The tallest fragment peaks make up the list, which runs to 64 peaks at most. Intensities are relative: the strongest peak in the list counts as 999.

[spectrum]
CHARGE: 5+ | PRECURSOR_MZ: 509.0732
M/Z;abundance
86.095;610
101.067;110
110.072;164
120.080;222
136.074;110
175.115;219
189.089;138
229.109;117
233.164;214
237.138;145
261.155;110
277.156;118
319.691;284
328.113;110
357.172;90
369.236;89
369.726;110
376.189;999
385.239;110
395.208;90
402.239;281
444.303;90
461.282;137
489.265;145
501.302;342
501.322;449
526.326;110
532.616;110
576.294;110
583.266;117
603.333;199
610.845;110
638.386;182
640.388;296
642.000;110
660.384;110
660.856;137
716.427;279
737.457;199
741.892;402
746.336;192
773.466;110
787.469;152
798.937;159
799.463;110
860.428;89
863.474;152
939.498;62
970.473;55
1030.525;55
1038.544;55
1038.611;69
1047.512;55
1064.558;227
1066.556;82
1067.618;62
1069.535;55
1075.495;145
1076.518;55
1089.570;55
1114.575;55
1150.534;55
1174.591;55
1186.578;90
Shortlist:
* LFDLIQSELYVRPDDVHVNIR (fairly high)
Modifications: none
Formula: C115H181N31O34
Intensity explained: 45%
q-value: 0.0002
Order taken from the database: L1-F2, I5-L9, Y10-R12, P13-V16, N19-R21
Fragment ions: 86.095 -> imm(L/I), 110.072 -> imm(H), 120.080 -> imm(F), 136.074 -> imm(Y), 233.164 -> a2, 261.155 -> b2, 277.156 -> int LY, 319.691 -> y5²⁺, 328.113 -> int PDD, 376.189 -> b3, 402.239 -> y3, 489.265 -> b4, 501.322 -> y4, 638.386 -> y5, 741.892 -> y12²⁺, 1047.512 -> y9-NH3, 1064.558 -> y9

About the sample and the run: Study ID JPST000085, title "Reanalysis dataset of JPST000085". Species sampled: Homo sapiens. Experimental condition: strain: 585A1 induced pluripotent stem cell line; material: cells. The proteins underwent trypsin digestion. Data were collected on TripleTOF 5600.